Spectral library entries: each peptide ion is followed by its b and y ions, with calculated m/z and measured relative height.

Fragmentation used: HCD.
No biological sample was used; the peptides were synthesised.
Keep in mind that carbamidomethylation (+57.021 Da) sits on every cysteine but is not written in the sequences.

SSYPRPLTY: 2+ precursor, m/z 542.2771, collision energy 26
1. 746.420(100) [y6]
2. 902.473(19) [b8]
3. 909.483(19) [y7]
4. 182.081(18) [y1]
5. 455.245(18) [y7(2+)]
6. 801.425(12) [b7]
7. 283.129(10) [y2]
8. 175.071(8) [b2]
9. 373.713(7) [y6(2+)]
10. 338.135(4) [b3]
11. 591.289(4) [b5]
12. 493.266(3) [y4]
13. 649.367(3) [y5]
14. 451.740(2) [b8(2+)]
15. 996.515(1) [y8]

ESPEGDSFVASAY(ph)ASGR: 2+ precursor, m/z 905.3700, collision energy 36
1. 862.345(100) [y8]
2. 791.308(62) [y7]
3. 961.414(56) [y9]
4. 1195.514(28) [y11]
5. 1108.482(23) [y10]
6. 633.239(21) [y5]
7. 1367.563(19) [y13]
8. 704.276(18) [y6]
9. 175.119(12) [y1]
10. 390.210(11) [y4]
11. 319.172(8) [y3]
12. 1310.541(8) [y12]
13. 797.333(7) [y15(2+)]
14. 232.140(6) [y2]
15. 1177.501(3) [b12]
16. 217.082(2) [b2]
17. 1496.605(2) [y14]

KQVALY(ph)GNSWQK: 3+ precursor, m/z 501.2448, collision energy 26
1. 540.350(100) [b5]
2. 427.266(85) [b4]
3. 719.347(65) [y6]
4. 548.283(52) [y4]
5. 962.377(50) [y7]
6. 147.113(41) [y1]
7. 538.234(27) [y8(2+)]
8. 356.229(23) [b3]
9. 461.251(20) [y3]
10. 783.380(18) [b6]
11. 662.326(17) [y5]
12. 275.171(14) [y2]
13. 840.402(13) [b7]
14. 392.194(12) [b6(2+)]
15. 257.161(11) [b2]
16. 573.753(9) [y9(2+)]
17. 1041.476(9) [b9]
18. 954.444(7) [b8]
19. 521.242(6) [b9(2+)]
20. 214.137(3) [b4(2+)]
21. 274.645(3) [y4(2+)]
22. 331.666(2) [y5(2+)]
23. 360.177(2) [y6(2+)]

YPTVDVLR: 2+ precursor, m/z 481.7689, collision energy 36
1. 702.414(100) [y6]
2. 601.367(53) [y5]
3. 387.271(41) [y3]
4. 502.298(39) [y4]
5. 799.467(28) [y7]
6. 400.237(25) [y7(2+)]
7. 175.119(22) [y1]
8. 261.123(9) [b2]
9. 288.203(5) [y2]
10. 362.171(2) [b3]

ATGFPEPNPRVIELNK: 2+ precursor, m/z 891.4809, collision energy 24
1. 703.394(100) [y12(2+)]
2. 1405.780(58) [y12]
3. 1179.684(40) [y10]
4. 805.438(35) [y14(2+)]
5. 377.182(30) [b4]
6. 818.428(21) [b15(2+)]
7. 261.156(17) [y2]
8. 374.240(17) [y3]
9. 603.277(15) [b6]
10. 1408.722(15) [b13]
11. 147.113(12) [y1]
12. 776.928(7) [y13(2+)]
13. 814.373(7) [b8]
14. 855.962(7) [y15(2+)]
15. 590.346(6) [y10(2+)]
16. 968.589(6) [y8]
17. 1279.679(6) [b12]
18. 503.282(5) [y4]
19. 1521.806(5) [b14]
20. 230.114(4) [b3]